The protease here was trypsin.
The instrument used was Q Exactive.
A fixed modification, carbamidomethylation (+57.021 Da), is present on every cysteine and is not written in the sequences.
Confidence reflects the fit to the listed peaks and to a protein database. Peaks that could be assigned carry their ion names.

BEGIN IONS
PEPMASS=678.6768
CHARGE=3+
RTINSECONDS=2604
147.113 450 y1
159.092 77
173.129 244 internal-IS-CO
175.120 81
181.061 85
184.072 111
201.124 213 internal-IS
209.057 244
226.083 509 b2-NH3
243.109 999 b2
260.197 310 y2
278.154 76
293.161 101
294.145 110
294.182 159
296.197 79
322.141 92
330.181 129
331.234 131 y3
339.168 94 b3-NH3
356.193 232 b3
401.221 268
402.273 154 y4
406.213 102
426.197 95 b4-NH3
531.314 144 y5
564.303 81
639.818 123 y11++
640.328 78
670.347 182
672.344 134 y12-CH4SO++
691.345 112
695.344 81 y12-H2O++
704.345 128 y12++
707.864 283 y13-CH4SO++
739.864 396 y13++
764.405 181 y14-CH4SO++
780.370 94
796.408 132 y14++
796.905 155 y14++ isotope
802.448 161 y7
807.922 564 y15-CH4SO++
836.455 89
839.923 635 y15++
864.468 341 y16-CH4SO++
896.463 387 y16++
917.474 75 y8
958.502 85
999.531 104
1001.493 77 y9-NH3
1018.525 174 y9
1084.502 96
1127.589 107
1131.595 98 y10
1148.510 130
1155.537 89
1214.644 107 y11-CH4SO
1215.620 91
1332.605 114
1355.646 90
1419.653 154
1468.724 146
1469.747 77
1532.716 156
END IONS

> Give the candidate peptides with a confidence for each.
NQISLAEM[Oxidation]ITDRDEAALK
Assignment confidence: firm, 99%

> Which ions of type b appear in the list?
b2 and b3.

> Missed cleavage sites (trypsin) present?
Yes, 1; the enzyme did not cut after R12.

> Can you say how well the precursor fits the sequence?
Expected m/z 678.6772; deviation -0.7 ppm.